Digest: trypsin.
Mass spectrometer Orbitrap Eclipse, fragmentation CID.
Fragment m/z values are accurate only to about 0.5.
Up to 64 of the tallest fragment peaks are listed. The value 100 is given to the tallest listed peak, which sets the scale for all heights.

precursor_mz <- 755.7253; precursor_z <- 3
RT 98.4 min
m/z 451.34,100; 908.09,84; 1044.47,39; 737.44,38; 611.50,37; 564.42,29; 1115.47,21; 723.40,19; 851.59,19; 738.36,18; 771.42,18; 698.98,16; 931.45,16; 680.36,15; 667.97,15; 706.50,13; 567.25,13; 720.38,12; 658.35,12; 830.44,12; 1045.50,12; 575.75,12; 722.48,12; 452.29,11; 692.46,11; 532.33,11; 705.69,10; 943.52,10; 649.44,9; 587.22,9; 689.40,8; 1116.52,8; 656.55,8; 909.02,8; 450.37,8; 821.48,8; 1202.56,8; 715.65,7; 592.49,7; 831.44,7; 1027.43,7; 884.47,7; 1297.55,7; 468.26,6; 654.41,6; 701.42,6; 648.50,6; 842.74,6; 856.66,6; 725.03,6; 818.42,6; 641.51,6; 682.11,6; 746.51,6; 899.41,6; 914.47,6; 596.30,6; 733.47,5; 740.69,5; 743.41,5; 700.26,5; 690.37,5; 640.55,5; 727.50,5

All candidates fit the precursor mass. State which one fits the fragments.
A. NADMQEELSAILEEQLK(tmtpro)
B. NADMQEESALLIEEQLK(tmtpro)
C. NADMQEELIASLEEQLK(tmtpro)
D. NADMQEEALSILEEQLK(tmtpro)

Answer: C

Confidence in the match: secure, 99%
Ions assigned: y1 451.34; y1 iso1 452.29; y6^2+ or a5 532.33; y2 564.42; y7^2+ 575.75; y8^2+ 611.50; b12-18^2+ 649.44; b12^2+ 658.35; y9^2+ 667.97; b6 689.40; y3 692.46; b7 818.42; y4 821.48; b15^2+ 851.59; b16^2+ 908.09; b8 931.45; b9-17 1027.43; b9 1044.47; b9 iso1 1045.50; b10 1115.47; b10 iso1 1116.52; b11 1202.56